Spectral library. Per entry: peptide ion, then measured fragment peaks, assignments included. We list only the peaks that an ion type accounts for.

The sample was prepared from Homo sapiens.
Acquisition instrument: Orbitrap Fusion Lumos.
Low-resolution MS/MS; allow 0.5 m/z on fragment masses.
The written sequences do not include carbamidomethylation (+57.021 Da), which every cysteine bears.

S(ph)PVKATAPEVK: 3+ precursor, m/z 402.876
(129.1 100) = y1-H2O, (147.1 35) = y1, (167.1 28) = b2-H3PO4, (246.2 54) = y2, (266.1 24) = b3-H3PO4, (375.2 23) = y3, (422.3 25) = y8^2, (472.3 98) = y4
(473.3 26) = y4 iso1, (543.4 14) = y5, (644.4 18) = y6, (715.5 40) = y7, (716.4 12) = y7 iso1, (843.6 20) = y8
Estimated probability: 99%